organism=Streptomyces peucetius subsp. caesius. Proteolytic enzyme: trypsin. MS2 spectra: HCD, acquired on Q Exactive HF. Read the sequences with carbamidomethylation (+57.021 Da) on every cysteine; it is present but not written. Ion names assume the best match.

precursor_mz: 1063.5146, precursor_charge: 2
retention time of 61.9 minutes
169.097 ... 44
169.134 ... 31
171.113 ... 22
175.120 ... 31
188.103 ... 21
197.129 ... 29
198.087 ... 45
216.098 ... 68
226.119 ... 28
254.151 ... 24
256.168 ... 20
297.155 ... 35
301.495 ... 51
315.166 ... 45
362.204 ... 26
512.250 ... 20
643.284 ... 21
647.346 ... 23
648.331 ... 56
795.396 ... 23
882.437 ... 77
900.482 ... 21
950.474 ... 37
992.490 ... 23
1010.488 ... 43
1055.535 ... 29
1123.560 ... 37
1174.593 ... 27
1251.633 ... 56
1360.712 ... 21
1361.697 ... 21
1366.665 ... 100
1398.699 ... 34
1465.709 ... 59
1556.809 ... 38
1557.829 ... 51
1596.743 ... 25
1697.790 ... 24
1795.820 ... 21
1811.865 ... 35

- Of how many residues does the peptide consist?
  Residue count: 19.

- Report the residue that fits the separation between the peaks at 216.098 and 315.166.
  The gap comes to 99.068. The residue that fits is valine (V), residue mass 99.068.

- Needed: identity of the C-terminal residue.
  Arginine, written R.

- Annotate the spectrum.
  [(175.120, "y1"), (648.331, "y6"), (795.396, "y7"), (882.437, "y8"), (1010.488, "y9"), (1123.560, "y10"), (1251.633, "y11"), (1366.665, "y12"), (1465.709, "y13"), (1596.743, "y14"), (1697.790, "y15"), (1811.865, "y16"), (216.098, "b2"), (315.166, "b3"), (992.490, "y9-H2O"), (198.087, "b2-H2O"), (297.155, "b3-H2O"), (512.250, "b5-H2O"), (643.284, "b6-H2O"), (188.103, "a2")]

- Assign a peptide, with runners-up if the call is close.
  NTVNTMVDQLQSFGSEVTR [confident, 99%]

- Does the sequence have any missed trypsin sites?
  Zero missed sites.

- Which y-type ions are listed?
  y1, y6, y7, y8, y9, y10, y11, y12, y13, y14, y15 and y16.

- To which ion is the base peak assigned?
  The peak at m/z 1366.665 is y12: the last 12 residues (DQLQSFGSEVTR), charge 1+.

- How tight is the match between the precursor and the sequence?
  Calculation gives m/z 1063.5128, hence an error of +1.7 ppm.